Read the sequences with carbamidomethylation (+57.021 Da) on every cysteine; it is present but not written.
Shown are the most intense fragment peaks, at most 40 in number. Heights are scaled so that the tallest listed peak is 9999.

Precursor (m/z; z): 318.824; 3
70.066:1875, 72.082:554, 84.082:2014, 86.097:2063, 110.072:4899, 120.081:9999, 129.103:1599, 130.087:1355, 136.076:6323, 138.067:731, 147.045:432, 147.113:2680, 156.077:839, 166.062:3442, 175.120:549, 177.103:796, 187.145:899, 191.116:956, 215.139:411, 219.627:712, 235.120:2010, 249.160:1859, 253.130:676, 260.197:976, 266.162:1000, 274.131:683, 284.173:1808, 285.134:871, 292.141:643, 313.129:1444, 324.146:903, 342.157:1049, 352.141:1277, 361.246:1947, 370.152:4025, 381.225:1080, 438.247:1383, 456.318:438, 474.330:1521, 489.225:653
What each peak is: y_1 (147.113) | y_2 (284.173) | y_3 (381.225) | y_3(2+) (191.116) | y_4 (438.247) | y_4(2+) (219.627) | b_1 (166.062) | b_2 (313.129) | b_3 (370.152) | y_1-H2O (129.103) | y_1-NH3 (130.087) | y_2-H2O (266.162) | b_3-H2O (352.141) | a_1 (138.067) | a_2 (285.134) | a_3 (342.157) | internal PH (235.120) | internal GPH (292.141) | imm. P (70.066) | imm. K-NH3 (84.082) | imm. H (110.072) | imm. F (120.081)
Candidate: [+27.9949]-HFGFGPHK
How sure: 90%
Mods: formylation on the N-terminus
Formula: C46H59N13O10
Intensity explained: 68%
Cleavages seen: 7 of 7
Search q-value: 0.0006
Source protein: Large ribosomal subunit protein uL15/eL18 domain-containing protein (SMACR_06165, A0A8S8ZWQ9)
Position in protein: 98-105
Observed mass: 953.450 Da
Residues whose order the peaks leave open: none

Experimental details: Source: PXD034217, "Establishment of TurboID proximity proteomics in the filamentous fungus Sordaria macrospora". The origin of the sample is Sordaria macrospora. The sample: material: mycelium; medium: Sordaria Westergaard's medium with 50 nM biotin and 40 mg/L arginine; time: 4 days growth; treatment: biotin boost 10 µM, 30 min; extract: biotin affinity purification (Strep-Tactin). Protease for the digest: trypsin. MS used: Q Exactive HF. Peaks come from MaxQuant's processed lists, in which most multiply charged fragments are given as 1+.